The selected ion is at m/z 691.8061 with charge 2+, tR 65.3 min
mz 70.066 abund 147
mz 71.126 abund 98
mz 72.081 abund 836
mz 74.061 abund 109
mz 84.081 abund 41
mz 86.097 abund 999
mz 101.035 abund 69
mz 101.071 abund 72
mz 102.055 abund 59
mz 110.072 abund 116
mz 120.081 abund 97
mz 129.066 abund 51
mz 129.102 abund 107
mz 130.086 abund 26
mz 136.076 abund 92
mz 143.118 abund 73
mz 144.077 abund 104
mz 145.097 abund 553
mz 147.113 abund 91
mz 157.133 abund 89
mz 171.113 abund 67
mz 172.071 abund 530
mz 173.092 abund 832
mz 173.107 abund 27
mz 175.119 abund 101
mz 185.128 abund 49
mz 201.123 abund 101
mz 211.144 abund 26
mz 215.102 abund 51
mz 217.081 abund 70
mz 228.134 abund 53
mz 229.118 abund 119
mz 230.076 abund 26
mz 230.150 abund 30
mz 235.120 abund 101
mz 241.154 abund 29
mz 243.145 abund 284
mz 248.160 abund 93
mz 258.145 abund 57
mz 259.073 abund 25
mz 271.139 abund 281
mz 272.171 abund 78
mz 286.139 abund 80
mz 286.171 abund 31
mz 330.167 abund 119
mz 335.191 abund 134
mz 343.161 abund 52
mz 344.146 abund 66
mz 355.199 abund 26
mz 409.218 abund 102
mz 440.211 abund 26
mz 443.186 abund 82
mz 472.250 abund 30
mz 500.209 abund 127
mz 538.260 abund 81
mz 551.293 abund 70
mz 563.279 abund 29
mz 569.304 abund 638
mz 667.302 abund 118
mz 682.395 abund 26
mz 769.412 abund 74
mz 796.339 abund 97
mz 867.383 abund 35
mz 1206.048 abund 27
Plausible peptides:
* TALDDAEEESFR [0.99]
Mods: none; Mass error: -1.5 ppm; Share of listed intensity explained: 37%; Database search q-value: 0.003; Taxon: Homo sapiens; Observed mass: 1381.598 Da
What each peak is: 175.119 [y1]; 409.218 [y3]; 538.260 [y4]; 667.302 [y5]; 796.339 [y6]; 867.383 [y7]; 173.092 [b2]; 286.171 [b3]; 74.061 [a1]; 145.097 [a2]; 344.146 [int LDD]; 86.097 [immonium L/I]; 102.055 [immonium E]; 120.081 [immonium F]

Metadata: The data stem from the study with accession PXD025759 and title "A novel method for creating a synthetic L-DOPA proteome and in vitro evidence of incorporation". The sample comes from Homo sapiens. The sample: strain: SH-SY5Y; material: cell lysate tryptic digest (pooled, untreated cells); treatment: tyrosinase conversion; dose: tyrosinase:peptide 10:1. Digested with trypsin. MS instrument: Q Exactive.